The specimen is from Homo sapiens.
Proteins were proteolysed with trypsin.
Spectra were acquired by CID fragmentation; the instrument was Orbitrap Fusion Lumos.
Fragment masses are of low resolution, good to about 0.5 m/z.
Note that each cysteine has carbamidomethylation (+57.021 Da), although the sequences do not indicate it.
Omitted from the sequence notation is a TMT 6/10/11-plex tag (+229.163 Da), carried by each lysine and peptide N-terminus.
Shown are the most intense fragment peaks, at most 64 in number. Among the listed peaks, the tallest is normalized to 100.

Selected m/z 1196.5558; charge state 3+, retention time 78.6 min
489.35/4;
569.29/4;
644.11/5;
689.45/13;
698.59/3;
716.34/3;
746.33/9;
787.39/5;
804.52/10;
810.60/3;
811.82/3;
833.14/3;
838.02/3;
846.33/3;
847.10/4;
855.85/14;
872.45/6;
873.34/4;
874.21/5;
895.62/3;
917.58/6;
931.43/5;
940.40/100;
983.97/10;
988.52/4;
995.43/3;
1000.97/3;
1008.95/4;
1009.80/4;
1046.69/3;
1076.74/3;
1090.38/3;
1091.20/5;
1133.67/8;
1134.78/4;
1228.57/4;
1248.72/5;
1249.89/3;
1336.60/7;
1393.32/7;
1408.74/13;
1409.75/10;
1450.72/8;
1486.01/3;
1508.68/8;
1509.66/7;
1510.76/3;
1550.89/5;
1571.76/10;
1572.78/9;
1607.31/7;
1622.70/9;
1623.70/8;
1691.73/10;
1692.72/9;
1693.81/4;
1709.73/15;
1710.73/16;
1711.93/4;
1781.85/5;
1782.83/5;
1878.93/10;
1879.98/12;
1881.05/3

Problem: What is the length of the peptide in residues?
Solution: 27 amino acid residues.

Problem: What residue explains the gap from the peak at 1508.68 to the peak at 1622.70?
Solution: The spacing comes out at 114.02. That corresponds to asparagine (N), residue mass 114.04.

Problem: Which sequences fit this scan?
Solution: HSDFASNCCSINSPPLYCDSEIDAELK
Match confidence: very high, 99%

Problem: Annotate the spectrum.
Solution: 489.35: y2 | 569.29: b3 | 689.45: y4 | 716.34: b4 | 787.39: b5 | 804.52: y5 | 811.82: b12(2+) | 855.85: b13(2+) | 917.58: y6 | 940.40: y14(2+) | 983.97: y15(2+) | 988.52: b7 | 1008.95: b16(2+) | 1046.69: y7 | 1133.67: y8 | 1134.78: y8+i | 1248.72: y9 | 1249.89: y9+i | 1408.74: y10 | 1409.75: y10+i | 1508.68: b11 | 1509.66: b11+i | 1571.76: y11 | 1572.78: y11+i | 1622.70: b12 | 1623.70: b12+i | 1691.73: b13-18 | 1692.72: b13-18+i | 1709.73: b13 | 1710.73: b13+i | 1781.85: y13 | 1782.83: y13+i | 1878.93: y14 | 1879.98: y14+i

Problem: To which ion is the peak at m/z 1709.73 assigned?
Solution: That's b13 at m/z 1709.73, in other words the first 13 residues (HSDFASNCCSINS), charge 1+.

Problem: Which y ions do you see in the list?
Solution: y2, y4, y5, y6, y7, y8, y9, y10, y11, y13, y14 and y15.